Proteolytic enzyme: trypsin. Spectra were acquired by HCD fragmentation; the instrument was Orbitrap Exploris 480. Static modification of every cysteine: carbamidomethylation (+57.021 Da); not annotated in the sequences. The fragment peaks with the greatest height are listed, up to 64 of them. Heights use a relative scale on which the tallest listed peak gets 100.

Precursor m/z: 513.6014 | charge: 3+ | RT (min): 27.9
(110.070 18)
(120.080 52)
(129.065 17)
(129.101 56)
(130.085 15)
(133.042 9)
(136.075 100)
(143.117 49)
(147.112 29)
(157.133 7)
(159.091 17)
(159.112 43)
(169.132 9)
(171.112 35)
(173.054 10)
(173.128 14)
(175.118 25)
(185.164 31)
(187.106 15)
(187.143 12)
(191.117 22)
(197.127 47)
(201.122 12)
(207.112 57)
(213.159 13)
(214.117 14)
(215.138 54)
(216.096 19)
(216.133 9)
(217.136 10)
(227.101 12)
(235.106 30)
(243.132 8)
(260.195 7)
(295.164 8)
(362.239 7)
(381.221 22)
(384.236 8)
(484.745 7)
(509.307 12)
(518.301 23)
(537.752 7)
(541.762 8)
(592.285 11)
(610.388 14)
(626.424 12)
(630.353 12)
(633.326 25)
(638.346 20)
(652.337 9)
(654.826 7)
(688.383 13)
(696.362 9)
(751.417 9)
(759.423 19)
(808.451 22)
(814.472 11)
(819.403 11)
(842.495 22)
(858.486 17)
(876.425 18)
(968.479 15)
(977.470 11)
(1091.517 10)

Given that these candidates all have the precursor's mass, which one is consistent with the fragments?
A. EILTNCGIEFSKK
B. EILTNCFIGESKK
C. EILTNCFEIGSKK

A fits best. Count the b and y ions that match: 10 for A, 8 for B and 8 for C.

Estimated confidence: 99%
Ion assignments: 120.080 (imm F), 129.101 (y1-H2O), 130.085 (y1-NH3), 133.042 (imm C(cam)), 147.112 (y1), 215.138 (a2), 243.132 (b2), 362.239 (y3), 484.745 (y8^2), 509.307 (y4), 541.762 (y9^2), 592.285 (y10^2), 638.346 (y5), 696.362 (y12-H2O^2), 808.451 (y7), 968.479 (y8)